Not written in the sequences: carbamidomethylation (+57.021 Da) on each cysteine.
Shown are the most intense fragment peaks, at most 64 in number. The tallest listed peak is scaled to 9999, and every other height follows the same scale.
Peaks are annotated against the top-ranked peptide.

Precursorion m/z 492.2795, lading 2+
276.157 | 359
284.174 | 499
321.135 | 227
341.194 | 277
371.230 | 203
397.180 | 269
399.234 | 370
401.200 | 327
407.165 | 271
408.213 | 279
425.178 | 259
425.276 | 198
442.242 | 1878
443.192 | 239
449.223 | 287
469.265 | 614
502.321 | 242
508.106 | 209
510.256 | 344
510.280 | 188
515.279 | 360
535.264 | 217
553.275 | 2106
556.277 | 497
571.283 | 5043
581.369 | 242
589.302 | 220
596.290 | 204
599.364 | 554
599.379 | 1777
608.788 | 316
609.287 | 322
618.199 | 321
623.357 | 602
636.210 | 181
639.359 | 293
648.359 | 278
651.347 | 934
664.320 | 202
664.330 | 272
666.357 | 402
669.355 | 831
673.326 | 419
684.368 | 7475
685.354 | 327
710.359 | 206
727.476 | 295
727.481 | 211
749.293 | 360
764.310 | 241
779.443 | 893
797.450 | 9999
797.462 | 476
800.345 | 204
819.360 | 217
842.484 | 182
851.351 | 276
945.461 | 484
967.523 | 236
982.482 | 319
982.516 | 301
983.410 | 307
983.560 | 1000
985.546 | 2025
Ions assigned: 797.450 [y7]; 684.368 [y6]; 571.283 [y5]; 553.275 [y5-18]; 442.242 [y4]; 983.560 [precursor]; 779.443 [y7-18]; 284.174 [y2]; 666.357 [y6-18]; 399.234 [y7^2+]; 341.194 [y3]; 425.178 [ETGH internal]
Ranking:
1. SVLIETGHK | almost certain, 99%
Modified residues: none; Molecular formula: C43H74N12O14; Monoisotopic mass: 982.5447 Da; Error: -0.3 ppm; Intensity explained: 60%; Bond coverage: 6 of 8; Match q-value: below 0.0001; From protein: Methionine--tRNA ligase (metG, A0A3M7LAG3); Protein's organism: Chryseobacterium nematophagum

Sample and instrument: Species sampled: Chryseobacterium nematophagum. Conditions of this sample: material: culture supernatant (secreted proteins); time: overnight culture; extract: TCA precipitation. Digestion: trypsin. Data were collected on timsTOF HT.